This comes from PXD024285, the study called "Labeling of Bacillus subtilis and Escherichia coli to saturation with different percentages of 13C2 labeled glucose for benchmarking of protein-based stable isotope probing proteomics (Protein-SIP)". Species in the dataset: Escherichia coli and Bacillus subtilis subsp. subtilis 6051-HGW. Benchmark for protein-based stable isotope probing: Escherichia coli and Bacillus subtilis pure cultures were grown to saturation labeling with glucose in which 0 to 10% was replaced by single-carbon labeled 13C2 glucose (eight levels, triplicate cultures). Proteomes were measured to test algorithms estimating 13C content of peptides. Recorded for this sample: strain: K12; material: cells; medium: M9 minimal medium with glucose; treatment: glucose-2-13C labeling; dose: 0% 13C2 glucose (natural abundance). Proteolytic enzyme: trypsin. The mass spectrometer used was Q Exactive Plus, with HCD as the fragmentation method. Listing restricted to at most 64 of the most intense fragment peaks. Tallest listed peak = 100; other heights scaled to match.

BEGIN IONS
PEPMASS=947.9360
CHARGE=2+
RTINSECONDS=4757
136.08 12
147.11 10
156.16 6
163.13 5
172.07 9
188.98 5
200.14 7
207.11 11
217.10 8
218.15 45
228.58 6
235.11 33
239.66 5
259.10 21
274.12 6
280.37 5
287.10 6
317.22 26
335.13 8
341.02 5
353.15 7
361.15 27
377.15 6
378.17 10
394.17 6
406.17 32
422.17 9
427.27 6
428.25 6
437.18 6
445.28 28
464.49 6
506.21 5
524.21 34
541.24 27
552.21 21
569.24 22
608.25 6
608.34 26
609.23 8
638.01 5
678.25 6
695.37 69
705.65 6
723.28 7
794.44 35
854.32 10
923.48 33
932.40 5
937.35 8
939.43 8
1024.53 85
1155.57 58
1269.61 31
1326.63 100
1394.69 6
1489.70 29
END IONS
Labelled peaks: immonium Y (136.08); y1 (147.11); int(GN) (172.07); y2-H2O (200.14); a2 (207.11); b2-H2O (217.10); y2 (218.15); b2 (235.11); int(SGN) (259.10); b3-H2O (274.12); y3 (317.22); int(GNY) (335.13); b4 (406.17); int(SGNY) (422.17); y4-H2O (427.27); y4-NH3 (428.25); y4 (445.28); a5 (541.24); b5-NH3 (552.21); b5 (569.24); b6-H2O (608.25); y5 (608.34); b6-NH3 (609.23); y6 (695.37); b7-NH3 (723.28); y7 (794.44); b8-NH3 (854.32); y8 (923.48); prec-NH3 2+ (939.43); y9 (1024.53); y10 (1155.57); y11 (1269.61); y12 (1326.63); y13 (1489.70)
Interpretation: FSGNYGNMTEVSYQVAK
Chance of being right: 0.99
Modified residues: none; Molecular formula: C83H123N21O28S; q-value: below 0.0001; Measured neutral mass: 1893.857 Da; Order not shown by the fragments: F1-S2, G3-N4